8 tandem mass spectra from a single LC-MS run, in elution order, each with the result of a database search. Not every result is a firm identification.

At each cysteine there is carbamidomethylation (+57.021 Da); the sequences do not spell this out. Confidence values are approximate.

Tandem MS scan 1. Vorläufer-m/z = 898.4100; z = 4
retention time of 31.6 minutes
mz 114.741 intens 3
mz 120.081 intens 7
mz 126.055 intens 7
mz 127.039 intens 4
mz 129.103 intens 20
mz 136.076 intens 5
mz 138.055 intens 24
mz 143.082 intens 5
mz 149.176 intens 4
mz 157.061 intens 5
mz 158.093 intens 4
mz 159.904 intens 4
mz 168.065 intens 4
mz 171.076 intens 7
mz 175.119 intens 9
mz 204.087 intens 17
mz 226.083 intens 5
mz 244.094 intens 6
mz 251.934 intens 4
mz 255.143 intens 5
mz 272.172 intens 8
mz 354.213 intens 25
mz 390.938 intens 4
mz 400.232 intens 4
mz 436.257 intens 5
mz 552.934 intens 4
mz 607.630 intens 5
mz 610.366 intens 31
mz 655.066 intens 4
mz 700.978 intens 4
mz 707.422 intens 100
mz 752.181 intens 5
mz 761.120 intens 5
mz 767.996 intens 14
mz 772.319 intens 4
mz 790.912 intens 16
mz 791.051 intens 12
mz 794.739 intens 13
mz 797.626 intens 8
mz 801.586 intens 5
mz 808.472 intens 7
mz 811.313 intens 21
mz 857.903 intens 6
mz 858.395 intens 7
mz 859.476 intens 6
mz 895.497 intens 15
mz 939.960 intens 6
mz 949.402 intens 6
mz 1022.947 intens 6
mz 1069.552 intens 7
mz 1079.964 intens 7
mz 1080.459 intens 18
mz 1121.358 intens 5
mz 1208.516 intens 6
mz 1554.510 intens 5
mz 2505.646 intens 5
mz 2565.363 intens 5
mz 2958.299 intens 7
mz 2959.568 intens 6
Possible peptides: {"KLN(+0.98)SSSSSSSNSSNEREDFDSTSSSSSTPPLQPR": "very weak", "KLNSSSSSSSNSSNEREDFDSTSSSSSTPPLQPR via the M+1 peak": "very weak", "KLNSSSSSSSNSSN(+0.98)EREDFDSTSSSSSTPPLQPR": "very weak", "KLNSSSSSSSN(+0.98)SSNEREDFDSTSSSSSTPPLQPR": "very weak"}
Interpreted peaks (top candidate):
mz 114.741 intens 3 none
mz 120.081 intens 7 imm(F)
mz 126.055 intens 7 none
mz 127.039 intens 4 none
mz 129.103 intens 20 none
mz 136.076 intens 5 none
mz 138.055 intens 24 none
mz 143.082 intens 5 none
mz 149.176 intens 4 none
mz 157.061 intens 5 none
mz 158.093 intens 4 y1-NH3
mz 159.904 intens 4 none
mz 168.065 intens 4 none
mz 171.076 intens 7 none
mz 175.119 intens 9 y1
mz 204.087 intens 17 none
mz 226.083 intens 5 internal NE-H2O
mz 244.094 intens 6 internal NE
mz 251.934 intens 4 none
mz 255.143 intens 5 y2-NH3
mz 272.172 intens 8 y2
mz 354.213 intens 25 y6++
mz 390.938 intens 4 none
mz 400.232 intens 4 y3
mz 436.257 intens 5 internal PPLQ
mz 552.934 intens 4 none
mz 607.630 intens 5 none
mz 610.366 intens 31 y5
mz 655.066 intens 4 none
mz 700.978 intens 4 none
mz 707.422 intens 100 y6
mz 752.181 intens 5 none
mz 761.120 intens 5 none
mz 767.996 intens 14 none
mz 772.319 intens 4 none
mz 790.912 intens 16 none
mz 791.051 intens 12 none
mz 794.739 intens 13 none
mz 797.626 intens 8 none
mz 801.586 intens 5 none
mz 808.472 intens 7 y7
mz 811.313 intens 21 none
mz 857.903 intens 6 none
mz 858.395 intens 7 none
mz 859.476 intens 6 none
mz 895.497 intens 15 y8
mz 939.960 intens 6 none
mz 949.402 intens 6 b18++
mz 1022.947 intens 6 b19++
mz 1069.552 intens 7 y10
mz 1079.964 intens 7 none
mz 1080.459 intens 18 none
mz 1121.358 intens 5 none
mz 1208.516 intens 6 none
mz 1554.510 intens 5 none
mz 2505.646 intens 5 none
mz 2565.363 intens 5 none
mz 2958.299 intens 7 none
mz 2959.568 intens 6 none

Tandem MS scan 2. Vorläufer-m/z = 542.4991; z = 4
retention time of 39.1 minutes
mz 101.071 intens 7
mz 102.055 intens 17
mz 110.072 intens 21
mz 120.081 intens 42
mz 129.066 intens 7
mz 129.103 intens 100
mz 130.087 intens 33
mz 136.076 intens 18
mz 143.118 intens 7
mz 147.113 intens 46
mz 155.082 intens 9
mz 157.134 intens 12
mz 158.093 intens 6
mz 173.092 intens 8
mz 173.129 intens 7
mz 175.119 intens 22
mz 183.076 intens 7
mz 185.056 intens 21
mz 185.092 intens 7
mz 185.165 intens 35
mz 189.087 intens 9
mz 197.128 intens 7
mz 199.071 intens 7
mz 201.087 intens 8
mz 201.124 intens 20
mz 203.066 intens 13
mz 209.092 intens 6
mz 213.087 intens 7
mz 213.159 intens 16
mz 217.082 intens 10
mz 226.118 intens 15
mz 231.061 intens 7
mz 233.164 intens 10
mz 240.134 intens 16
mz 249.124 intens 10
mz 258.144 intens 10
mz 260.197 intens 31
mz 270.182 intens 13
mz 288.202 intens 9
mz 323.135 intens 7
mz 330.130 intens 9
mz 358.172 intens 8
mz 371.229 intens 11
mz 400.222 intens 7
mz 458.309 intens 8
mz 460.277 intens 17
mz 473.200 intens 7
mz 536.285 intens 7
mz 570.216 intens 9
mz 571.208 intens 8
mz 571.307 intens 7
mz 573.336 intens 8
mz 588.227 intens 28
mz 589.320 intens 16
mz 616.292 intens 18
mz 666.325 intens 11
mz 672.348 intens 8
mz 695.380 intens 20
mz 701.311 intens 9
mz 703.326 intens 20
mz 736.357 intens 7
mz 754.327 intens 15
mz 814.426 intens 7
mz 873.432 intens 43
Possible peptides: {"DDNKDIDSEKEAAM(+15.99)EAEIK": "very strong"}
Molecular formula: C87H143N23O39S
Explained intensity: 40%
Bonds covered: 9 of 18
Interpreted peaks:
mz 101.071 intens 7 none
mz 102.055 intens 17 imm(E)
mz 110.072 intens 21 none
mz 120.081 intens 42 none
mz 129.066 intens 7 none
mz 129.103 intens 100 y1-H2O
mz 130.087 intens 33 y1-NH3
mz 136.076 intens 18 none
mz 143.118 intens 7 none
mz 147.113 intens 46 y1
mz 155.082 intens 9 none
mz 157.134 intens 12 none
mz 158.093 intens 6 none
mz 173.092 intens 8 none
mz 173.129 intens 7 none
mz 175.119 intens 22 none
mz 183.076 intens 7 none
mz 185.056 intens 21 none
mz 185.092 intens 7 none
mz 185.165 intens 35 none
mz 189.087 intens 9 none
mz 197.128 intens 7 none
mz 199.071 intens 7 none
mz 201.087 intens 8 none
mz 201.124 intens 20 none
mz 203.066 intens 13 a2
mz 209.092 intens 6 none
mz 213.087 intens 7 none
mz 213.159 intens 16 none
mz 217.082 intens 10 none
mz 226.118 intens 15 none
mz 231.061 intens 7 b2
mz 233.164 intens 10 none
mz 240.134 intens 16 none
mz 249.124 intens 10 none
mz 258.144 intens 10 none
mz 260.197 intens 31 y2
mz 270.182 intens 13 none
mz 288.202 intens 9 none
mz 323.135 intens 7 none
mz 330.130 intens 9 internal EAE
mz 358.172 intens 8 internal DNK
mz 371.229 intens 11 y3-H2O
mz 400.222 intens 7 internal KEAA
mz 458.309 intens 8 none
mz 460.277 intens 17 y4
mz 473.200 intens 7 b4
mz 536.285 intens 7 none
mz 570.216 intens 9 b5-H2O
mz 571.208 intens 8 none
mz 571.307 intens 7 y5-H2O
mz 573.336 intens 8 none
mz 588.227 intens 28 b5
mz 589.320 intens 16 y5
mz 616.292 intens 18 none
mz 666.325 intens 11 none
mz 672.348 intens 8 none
mz 695.380 intens 20 none
mz 701.311 intens 9 b6
mz 703.326 intens 20 none
mz 736.357 intens 7 y6
mz 754.327 intens 15 none
mz 814.426 intens 7 y8-CH4SO
mz 873.432 intens 43 none

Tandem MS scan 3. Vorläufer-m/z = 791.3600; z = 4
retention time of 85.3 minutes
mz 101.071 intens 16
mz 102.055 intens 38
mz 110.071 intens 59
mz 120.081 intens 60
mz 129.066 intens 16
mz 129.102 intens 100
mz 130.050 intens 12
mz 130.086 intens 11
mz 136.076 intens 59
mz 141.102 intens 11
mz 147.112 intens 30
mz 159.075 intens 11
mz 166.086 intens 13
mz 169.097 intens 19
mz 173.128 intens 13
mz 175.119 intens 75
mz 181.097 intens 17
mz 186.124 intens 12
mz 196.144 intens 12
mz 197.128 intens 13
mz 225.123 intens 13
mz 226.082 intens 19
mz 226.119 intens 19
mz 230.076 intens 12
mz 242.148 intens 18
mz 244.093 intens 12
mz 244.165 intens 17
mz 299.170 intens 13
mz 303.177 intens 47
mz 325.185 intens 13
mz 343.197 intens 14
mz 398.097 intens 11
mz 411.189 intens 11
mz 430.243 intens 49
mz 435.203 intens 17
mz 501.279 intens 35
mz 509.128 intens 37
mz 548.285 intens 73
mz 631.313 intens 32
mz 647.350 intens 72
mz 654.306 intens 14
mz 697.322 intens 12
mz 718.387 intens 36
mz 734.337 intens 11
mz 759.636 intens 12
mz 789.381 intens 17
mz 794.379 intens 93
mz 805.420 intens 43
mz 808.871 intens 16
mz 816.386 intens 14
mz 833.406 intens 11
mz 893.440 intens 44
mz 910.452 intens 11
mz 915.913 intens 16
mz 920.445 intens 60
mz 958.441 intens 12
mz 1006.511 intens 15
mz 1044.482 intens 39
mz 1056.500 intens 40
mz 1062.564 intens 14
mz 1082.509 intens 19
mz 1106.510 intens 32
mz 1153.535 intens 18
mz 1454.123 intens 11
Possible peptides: {"QLTPPEGSSKSEQDQAENEGEDSAVLMER via the M+1 peak": "strong"}
Molecular formula: C127H205N37O55S
Explained intensity: 30%
Bonds covered: 10 of 28
Interpreted peaks:
mz 101.071 intens 16 a1
mz 102.055 intens 38 imm(E)
mz 110.071 intens 59 none
mz 120.081 intens 60 none
mz 129.066 intens 16 none
mz 129.102 intens 100 none
mz 130.050 intens 12 none
mz 130.086 intens 11 none
mz 136.076 intens 59 none
mz 141.102 intens 11 none
mz 147.112 intens 30 none
mz 159.075 intens 11 none
mz 166.086 intens 13 none
mz 169.097 intens 19 none
mz 173.128 intens 13 none
mz 175.119 intens 75 y1
mz 181.097 intens 17 none
mz 186.124 intens 12 none
mz 196.144 intens 12 none
mz 197.128 intens 13 none
mz 225.123 intens 13 b2-NH3
mz 226.082 intens 19 none
mz 226.119 intens 19 none
mz 230.076 intens 12 none
mz 242.148 intens 18 b2
mz 244.093 intens 12 none
mz 244.165 intens 17 none
mz 299.170 intens 13 none
mz 303.177 intens 47 none
mz 325.185 intens 13 b3-H2O
mz 343.197 intens 14 b3
mz 398.097 intens 11 none
mz 411.189 intens 11 none
mz 430.243 intens 49 none
mz 435.203 intens 17 y3
mz 501.279 intens 35 none
mz 509.128 intens 37 none
mz 548.285 intens 73 y4
mz 631.313 intens 32 none
mz 647.350 intens 72 y5
mz 654.306 intens 14 none
mz 697.322 intens 12 none
mz 718.387 intens 36 y6
mz 734.337 intens 11 b14-NH3++
mz 759.636 intens 12 none
mz 789.381 intens 17 none
mz 794.379 intens 93 none
mz 805.420 intens 43 y7
mz 808.871 intens 16 none
mz 816.386 intens 14 none
mz 833.406 intens 11 none
mz 893.440 intens 44 none
mz 910.452 intens 11 none
mz 915.913 intens 16 none
mz 920.445 intens 60 y8
mz 958.441 intens 12 none
mz 1006.511 intens 15 none
mz 1044.482 intens 39 none
mz 1056.500 intens 40 none
mz 1062.564 intens 14 none
mz 1082.509 intens 19 none
mz 1106.510 intens 32 y10
mz 1153.535 intens 18 none
mz 1454.123 intens 11 none

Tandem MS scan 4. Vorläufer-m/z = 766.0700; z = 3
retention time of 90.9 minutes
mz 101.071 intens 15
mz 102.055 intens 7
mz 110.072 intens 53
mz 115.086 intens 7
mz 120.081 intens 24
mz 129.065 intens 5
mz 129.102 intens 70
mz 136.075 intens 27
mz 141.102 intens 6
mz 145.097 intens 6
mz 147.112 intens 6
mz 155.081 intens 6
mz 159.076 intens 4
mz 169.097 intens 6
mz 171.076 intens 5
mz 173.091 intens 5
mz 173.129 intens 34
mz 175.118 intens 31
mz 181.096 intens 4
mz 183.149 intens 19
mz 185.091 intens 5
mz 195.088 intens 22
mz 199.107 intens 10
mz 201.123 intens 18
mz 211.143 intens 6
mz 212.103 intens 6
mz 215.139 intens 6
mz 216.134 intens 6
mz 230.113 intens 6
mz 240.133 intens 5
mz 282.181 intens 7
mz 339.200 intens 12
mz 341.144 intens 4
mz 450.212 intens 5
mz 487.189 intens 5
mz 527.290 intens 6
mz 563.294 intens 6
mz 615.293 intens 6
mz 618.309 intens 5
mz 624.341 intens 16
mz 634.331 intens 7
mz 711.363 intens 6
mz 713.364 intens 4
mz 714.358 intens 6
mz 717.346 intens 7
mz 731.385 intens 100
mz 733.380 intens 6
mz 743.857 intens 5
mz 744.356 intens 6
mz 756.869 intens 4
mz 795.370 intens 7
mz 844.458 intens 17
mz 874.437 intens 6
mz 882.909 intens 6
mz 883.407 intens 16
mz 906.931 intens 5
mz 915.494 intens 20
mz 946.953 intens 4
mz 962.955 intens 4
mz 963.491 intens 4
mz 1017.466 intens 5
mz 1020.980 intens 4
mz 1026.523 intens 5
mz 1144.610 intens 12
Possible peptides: {"HGYEKPTPIQTQAIPAIMSGR via the M+1 peak": "strong"}
Molecular formula: C101H163N29O30S
Explained intensity: 57%
Bonds covered: 11 of 20
Interpreted peaks:
mz 101.071 intens 15 imm(Q)
mz 102.055 intens 7 imm(E)
mz 110.072 intens 53 imm(H)
mz 115.086 intens 7 none
mz 120.081 intens 24 none
mz 129.065 intens 5 none
mz 129.102 intens 70 none
mz 136.075 intens 27 imm(Y)
mz 141.102 intens 6 internal PA-CO
mz 145.097 intens 6 none
mz 147.112 intens 6 none
mz 155.081 intens 6 none
mz 159.076 intens 4 none
mz 169.097 intens 6 internal PA
mz 171.076 intens 5 none
mz 173.091 intens 5 none
mz 173.129 intens 34 none
mz 175.118 intens 31 y1
mz 181.096 intens 4 internal PT-H2O
mz 183.149 intens 19 internal PI-CO
mz 185.091 intens 5 none
mz 195.088 intens 22 b2
mz 199.107 intens 10 internal PT
mz 201.123 intens 18 none
mz 211.143 intens 6 internal PI
mz 212.103 intens 6 internal QT-H2O
mz 215.139 intens 6 none
mz 216.134 intens 6 none
mz 230.113 intens 6 internal QT
mz 240.133 intens 5 none
mz 282.181 intens 7 internal AIP
mz 339.200 intens 12 internal PIQ
mz 341.144 intens 4 none
mz 450.212 intens 5 y4
mz 487.189 intens 5 b4
mz 527.290 intens 6 none
mz 563.294 intens 6 y5
mz 615.293 intens 6 b5
mz 618.309 intens 5 b11-NH3++
mz 624.341 intens 16 none
mz 634.331 intens 7 y6
mz 711.363 intens 6 none
mz 713.364 intens 4 y7-H2O
mz 714.358 intens 6 y7-NH3
mz 717.346 intens 7 none
mz 731.385 intens 100 y7
mz 733.380 intens 6 none
mz 743.857 intens 5 none
mz 744.356 intens 6 none
mz 756.869 intens 4 none
mz 795.370 intens 7 b7-H2O
mz 844.458 intens 17 y8
mz 874.437 intens 6 none
mz 882.909 intens 6 none
mz 883.407 intens 16 none
mz 906.931 intens 5 none
mz 915.494 intens 20 y9
mz 946.953 intens 4 none
mz 962.955 intens 4 none
mz 963.491 intens 4 none
mz 1017.466 intens 5 none
mz 1020.980 intens 4 none
mz 1026.523 intens 5 none
mz 1144.610 intens 12 y11

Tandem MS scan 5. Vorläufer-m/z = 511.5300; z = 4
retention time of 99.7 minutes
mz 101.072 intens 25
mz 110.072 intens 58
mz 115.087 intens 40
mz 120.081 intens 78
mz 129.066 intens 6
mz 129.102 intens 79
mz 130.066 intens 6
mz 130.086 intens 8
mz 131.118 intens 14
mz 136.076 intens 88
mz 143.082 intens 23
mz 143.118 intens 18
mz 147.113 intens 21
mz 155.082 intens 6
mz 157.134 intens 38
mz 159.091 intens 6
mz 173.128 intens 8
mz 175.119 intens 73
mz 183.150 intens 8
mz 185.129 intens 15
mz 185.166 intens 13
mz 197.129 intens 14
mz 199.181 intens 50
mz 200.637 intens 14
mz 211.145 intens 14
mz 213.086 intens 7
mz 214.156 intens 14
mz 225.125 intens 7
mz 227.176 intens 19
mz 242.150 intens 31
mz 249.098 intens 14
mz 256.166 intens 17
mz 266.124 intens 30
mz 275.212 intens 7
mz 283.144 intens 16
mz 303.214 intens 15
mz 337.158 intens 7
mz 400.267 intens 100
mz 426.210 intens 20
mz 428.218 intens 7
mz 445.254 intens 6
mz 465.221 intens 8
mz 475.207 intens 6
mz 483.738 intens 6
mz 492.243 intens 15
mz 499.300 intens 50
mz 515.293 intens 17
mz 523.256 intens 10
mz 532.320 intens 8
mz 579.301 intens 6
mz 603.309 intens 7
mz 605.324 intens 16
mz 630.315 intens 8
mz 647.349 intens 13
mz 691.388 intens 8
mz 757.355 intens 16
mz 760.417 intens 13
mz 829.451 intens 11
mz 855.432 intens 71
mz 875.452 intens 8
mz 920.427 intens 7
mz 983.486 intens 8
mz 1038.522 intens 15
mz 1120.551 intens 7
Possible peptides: {"AALLQ(+0.98)LLAQHQPQDDPKR": "weak", "AALLQLLAQ(+0.98)HQPQDDPKR": "weak"}
Interpreted peaks (top candidate):
mz 101.072 intens 25 imm(Q)
mz 110.072 intens 58 imm(H)
mz 115.087 intens 40 a2
mz 120.081 intens 78 none
mz 129.066 intens 6 none
mz 129.102 intens 79 none
mz 130.066 intens 6 none
mz 130.086 intens 8 none
mz 131.118 intens 14 none
mz 136.076 intens 88 none
mz 143.082 intens 23 b2
mz 143.118 intens 18 none
mz 147.113 intens 21 none
mz 155.082 intens 6 none
mz 157.134 intens 38 none
mz 159.091 intens 6 none
mz 173.128 intens 8 none
mz 175.119 intens 73 y1
mz 183.150 intens 8 none
mz 185.129 intens 15 none
mz 185.166 intens 13 none
mz 197.129 intens 14 none
mz 199.181 intens 50 none
mz 200.637 intens 14 y3++
mz 211.145 intens 14 none
mz 213.086 intens 7 none
mz 214.156 intens 14 none
mz 225.125 intens 7 none
mz 227.176 intens 19 none
mz 242.150 intens 31 none
mz 249.098 intens 14 none
mz 256.166 intens 17 b3
mz 266.124 intens 30 none
mz 275.212 intens 7 none
mz 283.144 intens 16 none
mz 303.214 intens 15 y2
mz 337.158 intens 7 none
mz 400.267 intens 100 y3
mz 426.210 intens 20 none
mz 428.218 intens 7 y7++
mz 445.254 intens 6 none
mz 465.221 intens 8 internal AQHQ
mz 475.207 intens 6 none
mz 483.738 intens 6 y8-NH3++
mz 492.243 intens 15 y8++
mz 499.300 intens 50 none
mz 515.293 intens 17 y4
mz 523.256 intens 10 none
mz 532.320 intens 8 none
mz 579.301 intens 6 none
mz 603.309 intens 7 none
mz 605.324 intens 16 none
mz 630.315 intens 8 y5
mz 647.349 intens 13 none
mz 691.388 intens 8 none
mz 757.355 intens 16 none
mz 760.417 intens 13 none
mz 829.451 intens 11 none
mz 855.432 intens 71 y7
mz 875.452 intens 8 none
mz 920.427 intens 7 none
mz 983.486 intens 8 y8
mz 1038.522 intens 15 none
mz 1120.551 intens 7 y9

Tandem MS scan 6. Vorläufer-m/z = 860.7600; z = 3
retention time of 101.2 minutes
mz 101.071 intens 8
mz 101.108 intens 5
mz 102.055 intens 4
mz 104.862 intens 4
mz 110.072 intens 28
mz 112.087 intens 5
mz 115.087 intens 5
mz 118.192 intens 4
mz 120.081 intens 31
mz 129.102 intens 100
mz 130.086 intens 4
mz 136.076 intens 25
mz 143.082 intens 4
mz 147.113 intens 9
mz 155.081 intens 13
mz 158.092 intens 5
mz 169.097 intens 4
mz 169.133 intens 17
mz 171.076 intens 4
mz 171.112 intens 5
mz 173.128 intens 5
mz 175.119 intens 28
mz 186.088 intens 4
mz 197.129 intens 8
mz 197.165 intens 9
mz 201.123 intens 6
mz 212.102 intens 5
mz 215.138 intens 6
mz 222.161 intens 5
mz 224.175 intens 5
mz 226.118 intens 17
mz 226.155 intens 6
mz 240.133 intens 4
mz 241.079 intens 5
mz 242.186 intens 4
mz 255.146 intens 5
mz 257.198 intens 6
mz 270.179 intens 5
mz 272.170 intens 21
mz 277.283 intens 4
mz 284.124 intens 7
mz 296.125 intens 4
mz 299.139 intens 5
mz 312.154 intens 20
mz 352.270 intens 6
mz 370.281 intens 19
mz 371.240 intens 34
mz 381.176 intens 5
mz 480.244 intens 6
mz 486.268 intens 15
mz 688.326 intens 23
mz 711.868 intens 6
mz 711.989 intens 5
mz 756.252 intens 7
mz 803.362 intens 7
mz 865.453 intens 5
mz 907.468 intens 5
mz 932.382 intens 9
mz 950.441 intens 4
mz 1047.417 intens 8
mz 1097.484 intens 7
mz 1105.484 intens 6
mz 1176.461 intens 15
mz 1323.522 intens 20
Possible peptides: {"KKLPVDSVFNKFEDEDSDDVPR via the M+1 peak": "strong"}
Molecular formula: C113H175N29O40
Explained intensity: 61%
Bonds covered: 12 of 21
Interpreted peaks:
mz 101.071 intens 8 none
mz 101.108 intens 5 a1
mz 102.055 intens 4 imm(E)
mz 104.862 intens 4 none
mz 110.072 intens 28 none
mz 112.087 intens 5 imm(R-NH3)
mz 115.087 intens 5 none
mz 118.192 intens 4 none
mz 120.081 intens 31 imm(F)
mz 129.102 intens 100 b2++
mz 130.086 intens 4 none
mz 136.076 intens 25 none
mz 143.082 intens 4 none
mz 147.113 intens 9 none
mz 155.081 intens 13 none
mz 158.092 intens 5 y1-NH3
mz 169.097 intens 4 none
mz 169.133 intens 17 internal PV-CO
mz 171.076 intens 4 none
mz 171.112 intens 5 none
mz 173.128 intens 5 none
mz 175.119 intens 28 y1
mz 186.088 intens 4 none
mz 197.129 intens 8 internal PV
mz 197.165 intens 9 none
mz 201.123 intens 6 none
mz 212.102 intens 5 none
mz 215.138 intens 6 none
mz 222.161 intens 5 none
mz 224.175 intens 5 none
mz 226.118 intens 17 none
mz 226.155 intens 6 none
mz 240.133 intens 4 none
mz 241.079 intens 5 none
mz 242.186 intens 4 internal KL
mz 255.146 intens 5 y2-NH3
mz 257.198 intens 6 b2
mz 270.179 intens 5 none
mz 272.170 intens 21 y2
mz 277.283 intens 4 none
mz 284.124 intens 7 none
mz 296.125 intens 4 none
mz 299.139 intens 5 none
mz 312.154 intens 20 internal PVD
mz 352.270 intens 6 b3-H2O
mz 370.281 intens 19 b3
mz 371.240 intens 34 y3
mz 381.176 intens 5 none
mz 480.244 intens 6 none
mz 486.268 intens 15 y4
mz 688.326 intens 23 y6
mz 711.868 intens 6 none
mz 711.989 intens 5 none
mz 756.252 intens 7 none
mz 803.362 intens 7 y7
mz 865.453 intens 5 none
mz 907.468 intens 5 none
mz 932.382 intens 9 y8
mz 950.441 intens 4 none
mz 1047.417 intens 8 y9
mz 1097.484 intens 7 none
mz 1105.484 intens 6 y19++
mz 1176.461 intens 15 y10
mz 1323.522 intens 20 y11

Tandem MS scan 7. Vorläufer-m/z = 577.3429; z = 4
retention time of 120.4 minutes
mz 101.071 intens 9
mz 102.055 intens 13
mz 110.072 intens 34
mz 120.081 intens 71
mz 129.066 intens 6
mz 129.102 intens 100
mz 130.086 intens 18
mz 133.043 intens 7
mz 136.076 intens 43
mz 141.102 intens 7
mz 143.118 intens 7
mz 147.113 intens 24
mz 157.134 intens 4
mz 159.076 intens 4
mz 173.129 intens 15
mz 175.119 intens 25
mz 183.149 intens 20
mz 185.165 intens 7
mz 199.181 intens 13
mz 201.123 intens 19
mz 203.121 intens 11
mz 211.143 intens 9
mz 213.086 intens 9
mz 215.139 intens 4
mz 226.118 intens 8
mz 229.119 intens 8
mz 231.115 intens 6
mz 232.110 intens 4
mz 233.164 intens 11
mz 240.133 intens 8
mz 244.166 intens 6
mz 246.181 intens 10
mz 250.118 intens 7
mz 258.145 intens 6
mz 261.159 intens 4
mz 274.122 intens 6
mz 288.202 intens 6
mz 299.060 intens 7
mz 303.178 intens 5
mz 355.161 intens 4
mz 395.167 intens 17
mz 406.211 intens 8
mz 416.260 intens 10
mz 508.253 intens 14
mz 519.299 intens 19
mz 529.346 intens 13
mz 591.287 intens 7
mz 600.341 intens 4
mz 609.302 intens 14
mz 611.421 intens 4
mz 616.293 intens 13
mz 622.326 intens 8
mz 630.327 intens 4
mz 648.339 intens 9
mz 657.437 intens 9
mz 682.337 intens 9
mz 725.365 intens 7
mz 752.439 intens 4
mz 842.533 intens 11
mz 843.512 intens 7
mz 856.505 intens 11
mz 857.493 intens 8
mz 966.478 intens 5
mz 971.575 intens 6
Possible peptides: {"KVIKAPIEDLDLEGQKLLQR": "strong"}
Molecular formula: C103H180N28O31
Explained intensity: 15%
Bonds covered: 8 of 19
Interpreted peaks:
mz 101.071 intens 9 imm(Q)
mz 102.055 intens 13 imm(E)
mz 110.072 intens 34 none
mz 120.081 intens 71 none
mz 129.066 intens 6 none
mz 129.102 intens 100 none
mz 130.086 intens 18 none
mz 133.043 intens 7 none
mz 136.076 intens 43 none
mz 141.102 intens 7 none
mz 143.118 intens 7 none
mz 147.113 intens 24 none
mz 157.134 intens 4 none
mz 159.076 intens 4 none
mz 173.129 intens 15 none
mz 175.119 intens 25 y1
mz 183.149 intens 20 none
mz 185.165 intens 7 none
mz 199.181 intens 13 none
mz 201.123 intens 19 none
mz 203.121 intens 11 none
mz 211.143 intens 9 b2-NH3
mz 213.086 intens 9 none
mz 215.139 intens 4 none
mz 226.118 intens 8 none
mz 229.119 intens 8 none
mz 231.115 intens 6 none
mz 232.110 intens 4 none
mz 233.164 intens 11 none
mz 240.133 intens 8 none
mz 244.166 intens 6 none
mz 246.181 intens 10 none
mz 250.118 intens 7 none
mz 258.145 intens 6 none
mz 261.159 intens 4 none
mz 274.122 intens 6 none
mz 288.202 intens 6 none
mz 299.060 intens 7 none
mz 303.178 intens 5 y2
mz 355.161 intens 4 none
mz 395.167 intens 17 none
mz 406.211 intens 8 none
mz 416.260 intens 10 y3
mz 508.253 intens 14 none
mz 519.299 intens 19 none
mz 529.346 intens 13 y4
mz 591.287 intens 7 none
mz 600.341 intens 4 y10++
mz 609.302 intens 14 none
mz 611.421 intens 4 none
mz 616.293 intens 13 none
mz 622.326 intens 8 none
mz 630.327 intens 4 none
mz 648.339 intens 9 none
mz 657.437 intens 9 y5
mz 682.337 intens 9 none
mz 725.365 intens 7 none
mz 752.439 intens 4 b14-H2O++
mz 842.533 intens 11 y7
mz 843.512 intens 7 none
mz 856.505 intens 11 none
mz 857.493 intens 8 none
mz 966.478 intens 5 none
mz 971.575 intens 6 y8

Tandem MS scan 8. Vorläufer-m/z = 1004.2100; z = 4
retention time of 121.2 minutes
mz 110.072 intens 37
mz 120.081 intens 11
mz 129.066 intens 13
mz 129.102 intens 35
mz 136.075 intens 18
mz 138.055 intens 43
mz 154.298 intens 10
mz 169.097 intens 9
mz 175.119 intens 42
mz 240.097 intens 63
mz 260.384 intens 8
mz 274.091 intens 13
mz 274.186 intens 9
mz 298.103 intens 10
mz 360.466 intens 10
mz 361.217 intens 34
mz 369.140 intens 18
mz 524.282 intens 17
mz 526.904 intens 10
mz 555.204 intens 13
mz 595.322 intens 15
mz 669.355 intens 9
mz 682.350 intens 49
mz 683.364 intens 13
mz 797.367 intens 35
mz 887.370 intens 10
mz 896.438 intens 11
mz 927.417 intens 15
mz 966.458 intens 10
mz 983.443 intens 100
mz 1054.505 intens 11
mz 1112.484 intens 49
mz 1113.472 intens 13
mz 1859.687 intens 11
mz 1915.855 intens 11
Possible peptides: {"(+43.01)-QQEGEASSQDMTAQVTSPSGKVEAAEIVEGEDSAYSVR": "very weak", "QQEGEASSQDMTAQVTSPSGK(+43.01)VEAAEIVEGEDSAYSVR": "very weak"}
Interpreted peaks (top candidate):
mz 110.072 intens 37 none
mz 120.081 intens 11 none
mz 129.066 intens 13 none
mz 129.102 intens 35 none
mz 136.075 intens 18 imm(Y)
mz 138.055 intens 43 none
mz 154.298 intens 10 none
mz 169.097 intens 9 none
mz 175.119 intens 42 y1
mz 240.097 intens 63 none
mz 260.384 intens 8 none
mz 274.091 intens 13 none
mz 274.186 intens 9 y2
mz 298.103 intens 10 none
mz 360.466 intens 10 none
mz 361.217 intens 34 y3
mz 369.140 intens 18 none
mz 524.282 intens 17 y4
mz 526.904 intens 10 none
mz 555.204 intens 13 none
mz 595.322 intens 15 y5
mz 669.355 intens 9 none
mz 682.350 intens 49 y6
mz 683.364 intens 13 none
mz 797.367 intens 35 none
mz 887.370 intens 10 none
mz 896.438 intens 11 none
mz 927.417 intens 15 none
mz 966.458 intens 10 none
mz 983.443 intens 100 y9
mz 1054.505 intens 11 none
mz 1112.484 intens 49 y10
mz 1113.472 intens 13 none
mz 1859.687 intens 11 none
mz 1915.855 intens 11 none

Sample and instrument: organism=Homo sapiens. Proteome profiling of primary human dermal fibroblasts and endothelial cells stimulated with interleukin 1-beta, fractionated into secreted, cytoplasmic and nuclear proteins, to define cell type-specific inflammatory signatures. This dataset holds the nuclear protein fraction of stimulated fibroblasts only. Recorded for this sample: material: fibroblast cells; treatment: interleukin 1-beta; extract: nuclear protein fraction; method: data-dependent LC-MS/MS, Q Exactive, label-free. The proteins were cleaved with trypsin. Frag. method: HCD.